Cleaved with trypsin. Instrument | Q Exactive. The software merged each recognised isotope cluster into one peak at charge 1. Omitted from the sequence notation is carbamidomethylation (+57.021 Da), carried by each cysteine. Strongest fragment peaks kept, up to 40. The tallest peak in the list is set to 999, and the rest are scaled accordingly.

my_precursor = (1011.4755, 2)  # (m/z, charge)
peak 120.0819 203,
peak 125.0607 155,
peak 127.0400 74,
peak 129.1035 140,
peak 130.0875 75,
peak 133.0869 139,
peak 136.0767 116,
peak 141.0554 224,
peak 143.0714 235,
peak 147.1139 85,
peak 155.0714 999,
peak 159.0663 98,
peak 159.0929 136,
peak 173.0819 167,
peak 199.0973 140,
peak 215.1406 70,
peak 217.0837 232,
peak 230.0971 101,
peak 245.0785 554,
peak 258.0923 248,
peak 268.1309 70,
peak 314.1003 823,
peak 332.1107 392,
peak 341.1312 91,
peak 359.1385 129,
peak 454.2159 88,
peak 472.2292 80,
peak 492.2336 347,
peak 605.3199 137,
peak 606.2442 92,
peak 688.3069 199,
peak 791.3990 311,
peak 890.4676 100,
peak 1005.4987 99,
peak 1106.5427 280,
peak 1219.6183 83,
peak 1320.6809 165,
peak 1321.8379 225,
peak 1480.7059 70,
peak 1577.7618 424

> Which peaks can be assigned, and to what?
129.1035 y1-H2O, 130.0875 y1-NH3, 147.1139 y1, 159.0929 imm W, 215.1406 int. TI, 217.0837 a2, 230.0971 int. PC-CO, 245.0785 b2, 258.0923 int. PC, 314.1003 b3-H2O, 332.1107 b3, 341.1312 int. PCT-H2O, 359.1385 int. PCT, 472.2292 int. LPCT, 492.2336 y4, 605.3199 y5, 791.3990 y6, 890.4676 y7, 1005.4987 y8, 1106.5427 y9, 1219.6183 y10, 1320.6809 y11, 1480.7059 y12, 1577.7618 y13

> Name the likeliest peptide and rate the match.
DESLPCTITDVWISEEK
Match probability: 99%

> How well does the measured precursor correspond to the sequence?
The mass error is +3.2 ppm, as the calculated m/z is 1011.4722.

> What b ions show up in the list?
b2 and b3.

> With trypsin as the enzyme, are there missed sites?
None present.

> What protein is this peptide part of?
Serine/threonine-protein kinase Nek1 (NEK1, Q96PY6), residues 912 to 928.